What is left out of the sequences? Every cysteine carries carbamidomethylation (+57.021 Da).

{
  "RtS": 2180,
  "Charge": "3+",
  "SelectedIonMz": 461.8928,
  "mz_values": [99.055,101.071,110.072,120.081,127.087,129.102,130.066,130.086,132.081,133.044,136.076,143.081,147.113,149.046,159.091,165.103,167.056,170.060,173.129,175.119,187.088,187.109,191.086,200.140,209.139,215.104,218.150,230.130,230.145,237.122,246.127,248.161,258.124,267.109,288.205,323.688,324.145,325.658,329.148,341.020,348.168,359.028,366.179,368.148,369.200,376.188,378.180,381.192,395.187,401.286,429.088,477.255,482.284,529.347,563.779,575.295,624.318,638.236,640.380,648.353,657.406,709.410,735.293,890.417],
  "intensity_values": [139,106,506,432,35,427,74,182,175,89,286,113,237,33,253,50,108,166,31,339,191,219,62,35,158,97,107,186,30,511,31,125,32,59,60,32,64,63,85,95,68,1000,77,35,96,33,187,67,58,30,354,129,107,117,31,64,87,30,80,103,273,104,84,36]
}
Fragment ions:
m/z 147.113: y1
m/z 218.150: y2
m/z 378.180: y3
m/z 477.255: y4
m/z 624.318: y5
m/z 381.192: y6++
m/z 890.417: y7
m/z 563.779: y9++
m/z 376.188: y9+++
m/z 258.124: b2
m/z 395.187: b3
m/z 129.102: y1-H2O
m/z 130.086: y1-NH3
m/z 200.140: y2-H2O
m/z 230.130: a2
m/z 348.168: int. HVE-H2O
m/z 366.179: int. HVE
m/z 110.072: imm. H
m/z 120.081: imm. F
m/z 133.044: imm. C(cam)
m/z 159.091: imm. W
Call: AWHVEHFVCAK
Est. probability: 0.98
Modified residues: only the fixed ones
Formula: C64H90N18O15S
Error: +0.9 ppm
Share of listed intensity explained: 35%
Cleavages seen: 9 of 10
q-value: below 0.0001

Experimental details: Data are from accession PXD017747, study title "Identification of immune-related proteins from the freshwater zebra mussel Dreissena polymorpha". Sample from Dreissena polymorpha. Proteolysis: trypsin. The instrument in this experiment was Q Exactive HF.